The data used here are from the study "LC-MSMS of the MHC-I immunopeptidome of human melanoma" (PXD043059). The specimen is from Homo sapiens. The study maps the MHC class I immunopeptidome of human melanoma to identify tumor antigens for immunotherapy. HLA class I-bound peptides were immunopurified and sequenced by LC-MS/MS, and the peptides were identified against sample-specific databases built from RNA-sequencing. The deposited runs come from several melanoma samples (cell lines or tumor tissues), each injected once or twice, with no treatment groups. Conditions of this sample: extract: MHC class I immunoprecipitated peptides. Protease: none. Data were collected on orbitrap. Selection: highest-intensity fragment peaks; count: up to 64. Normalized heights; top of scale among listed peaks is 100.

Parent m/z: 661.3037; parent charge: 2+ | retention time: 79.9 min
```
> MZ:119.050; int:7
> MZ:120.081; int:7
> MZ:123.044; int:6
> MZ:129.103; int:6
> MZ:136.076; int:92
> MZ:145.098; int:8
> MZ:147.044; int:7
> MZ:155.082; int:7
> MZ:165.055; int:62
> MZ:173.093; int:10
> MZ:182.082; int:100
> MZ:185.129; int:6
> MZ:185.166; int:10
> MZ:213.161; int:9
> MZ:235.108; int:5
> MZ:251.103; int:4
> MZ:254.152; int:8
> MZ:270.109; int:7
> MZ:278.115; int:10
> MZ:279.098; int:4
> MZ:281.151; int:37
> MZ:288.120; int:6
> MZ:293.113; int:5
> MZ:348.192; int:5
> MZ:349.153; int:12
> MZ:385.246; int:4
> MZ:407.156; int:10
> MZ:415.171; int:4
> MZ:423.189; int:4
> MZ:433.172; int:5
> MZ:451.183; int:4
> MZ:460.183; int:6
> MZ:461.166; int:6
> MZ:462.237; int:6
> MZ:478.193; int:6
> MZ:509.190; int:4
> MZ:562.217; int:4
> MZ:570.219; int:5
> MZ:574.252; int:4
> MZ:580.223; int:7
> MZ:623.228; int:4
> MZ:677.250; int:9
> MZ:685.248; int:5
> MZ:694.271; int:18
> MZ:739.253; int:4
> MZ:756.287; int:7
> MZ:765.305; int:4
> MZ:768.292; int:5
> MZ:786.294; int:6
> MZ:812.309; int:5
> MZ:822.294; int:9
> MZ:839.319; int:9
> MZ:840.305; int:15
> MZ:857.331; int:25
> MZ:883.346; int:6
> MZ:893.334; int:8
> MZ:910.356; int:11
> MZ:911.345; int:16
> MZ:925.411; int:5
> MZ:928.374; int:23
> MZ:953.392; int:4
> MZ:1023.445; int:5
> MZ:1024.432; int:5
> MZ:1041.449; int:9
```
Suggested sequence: ATDYENYALVY
Confidence: very high, 99%
Competing matches: none close
Intensity explained: 73%
Bonds covered: 9 of 10
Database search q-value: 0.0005
Protein: Apolipoprotein D (APOD, P05090)
Taxon: Homo sapiens
Precursor neutral mass: 1320.593 Da
Order not shown by the fragments: A1-T2
Annotated peaks:
- Imm-Y, 136.08
- a2, 145.10
- b2-H2O, 155.08
- b2, 173.09
- y1, 182.08
- int(AL), 185.13
- int(LV-CO), 185.17
- int(LV), 213.16
- int(YA), 235.11
- int(DY-CO), 251.10
- b3-H2O, 270.11
- int(NY), 278.12
- int(DY), 279.10
- y2, 281.15
- b3, 288.12
- int(YE), 293.11
- int(YAL), 348.19
- int(NYA), 349.15
- int(YEN), 407.16
- a4, 423.19
- b4-H2O, 433.17
- b4, 451.18
- int(NYAL), 462.24
- int(ENYA), 478.19
- int(TDYE), 509.19
- b5-H2O, 562.22
- int(YENY), 570.22
- b5, 580.22
- b6-NH3, 677.25
- b6, 694.27
- b7-H2O, 839.32
- b7-NH3, 840.31
- b7, 857.33
- b8-H2O, 910.36
- b8-NH3, 911.35
- b8, 928.37
- b9-H2O, 1023.45
- b9-NH3, 1024.43
- b9, 1041.45